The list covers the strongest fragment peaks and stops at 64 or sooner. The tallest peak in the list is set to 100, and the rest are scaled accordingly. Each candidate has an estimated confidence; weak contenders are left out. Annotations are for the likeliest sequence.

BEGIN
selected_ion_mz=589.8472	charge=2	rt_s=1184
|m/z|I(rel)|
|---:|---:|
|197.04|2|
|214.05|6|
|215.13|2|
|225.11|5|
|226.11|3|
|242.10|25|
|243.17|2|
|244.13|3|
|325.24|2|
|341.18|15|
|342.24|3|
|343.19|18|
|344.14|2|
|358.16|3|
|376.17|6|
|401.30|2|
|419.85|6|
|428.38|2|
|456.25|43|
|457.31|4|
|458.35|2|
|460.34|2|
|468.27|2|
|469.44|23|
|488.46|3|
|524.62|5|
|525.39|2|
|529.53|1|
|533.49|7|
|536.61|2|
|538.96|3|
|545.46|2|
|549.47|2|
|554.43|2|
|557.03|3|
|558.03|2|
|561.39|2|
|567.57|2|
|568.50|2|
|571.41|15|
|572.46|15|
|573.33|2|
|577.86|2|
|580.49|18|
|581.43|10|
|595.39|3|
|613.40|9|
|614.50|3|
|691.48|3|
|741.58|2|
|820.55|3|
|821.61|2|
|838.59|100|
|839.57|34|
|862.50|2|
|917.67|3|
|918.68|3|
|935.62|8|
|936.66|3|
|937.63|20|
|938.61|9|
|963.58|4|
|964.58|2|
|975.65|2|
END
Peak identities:
y2 +PK: 244.13
y6: 613.40
y7 +K: 741.58
y8 +P: 838.59
y8^2: 419.85
y9 +V: 937.63
y9^2: 469.44
y10^2 +Q: 533.49
b2 +IQ: 242.10
b3 +V: 341.18
b9: 935.62
y6-H2O: 595.39
y8-H2O: 820.55
b2-NH3: 225.11
b9-H2O: 917.67
y6 13C: 614.50
y8 13C: 839.57
b9 13C: 936.66
y9 13C: 938.61
Potential peptides:
1) IQVPKPSNAPK (high, 99%)
PTMs: none
Calculated monoisotopic mass: 1177.6819 Da
Precursor error: -1.7 ppm
Backbone bonds with an ion: 6 of 10

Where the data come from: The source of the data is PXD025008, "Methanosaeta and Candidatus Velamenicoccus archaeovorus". Recorded for this sample: run type: fraction series; organism: Methanosaeta and Candidatus Velamenicoccus archaeovorus (enrichment culture); material: cells; medium: methanogenic medium with limonene as carbon source; fraction: gel slice 10. Peptides were generated by digestion with trypsin. Spectra were acquired by CID fragmentation; the instrument was LTQ Orbitrap Velos. Low-resolution MS/MS; allow 0.5 m/z on fragment masses.